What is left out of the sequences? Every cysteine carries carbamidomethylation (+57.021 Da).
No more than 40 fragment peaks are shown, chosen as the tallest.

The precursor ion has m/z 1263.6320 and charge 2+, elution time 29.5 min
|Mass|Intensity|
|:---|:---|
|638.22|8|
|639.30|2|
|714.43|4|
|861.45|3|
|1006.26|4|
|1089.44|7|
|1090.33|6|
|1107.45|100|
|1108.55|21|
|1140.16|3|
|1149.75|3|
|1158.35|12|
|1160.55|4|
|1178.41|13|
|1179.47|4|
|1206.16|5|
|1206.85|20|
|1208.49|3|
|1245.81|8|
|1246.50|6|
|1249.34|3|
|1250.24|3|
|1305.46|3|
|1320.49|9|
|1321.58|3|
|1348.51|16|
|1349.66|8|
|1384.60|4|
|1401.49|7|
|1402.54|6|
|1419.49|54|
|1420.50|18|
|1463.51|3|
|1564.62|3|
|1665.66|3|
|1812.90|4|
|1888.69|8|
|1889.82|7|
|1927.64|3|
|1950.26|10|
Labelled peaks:
638.22: y5
1107.45: y10
1348.51: y13 +AAV
1463.51: y14 +D
1564.62: y15 +T
1665.66: y16 +T
1812.90: y17 +F
1927.64: y18 +D
1158.35: y22++
714.43: b7
861.45: b8 +F
1178.41: b11 +TTD
1249.34: b12 +A
1320.49: b13 +A
1419.49: b14 +V
1888.69: b19
1089.44: y10-H2O
1160.55: b11-H2O
1401.49: b14-H2O
1206.85: y23++ or y11
1090.33: y10-H2O 13C
1108.55: y10 13C
1179.47: b11 13C
1250.24: b12 13C
1321.58: b13 13C
1349.66: y13 13C
1420.50: b14 13C
1889.82: b19 13C
Peptide: NPTTGKDFTTDAAVPSAVDYNLTK
Match probability: 99%
Modifications: none
Chemical formula: C110H172N28O40
Error: +8.3 ppm
Explained intensity: 86%
Backbone bonds with an ion: 11 of 23
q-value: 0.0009
From protein: Oligopeptide ABC transporter, substrate binding protein (oppA, F9UN51)
Residues: 349-372
Taxon: Lactiplantibacillus plantarum
Neutral mass: 2525.249 Da

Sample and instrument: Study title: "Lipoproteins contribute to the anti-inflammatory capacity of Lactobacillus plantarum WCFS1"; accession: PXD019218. The biological material was derived from Lactiplantibacillus plantarum WCFS1. Lactobacillus plantarum WCFS1 wild type and its lgt (prolipoprotein diacylglyceryl transferase) deletion mutant were compared by proteomics of culture supernatant proteins. The aim was to see how loss of lipoprotein acylation changes the secreted proteins, including release of lipoproteins. The sample: strain: WCFS1; material: culture supernatant proteins; medium: chemically defined medium; extract: TCA precipitation, SDS-PAGE gel slices; genotype: lgt deletion mutant; fraction: gel slice 5. Proteolysis: trypsin. How were the spectra acquired? On LTQ Orbitrap, using CID. Fragment m/z values are accurate only to about 0.5.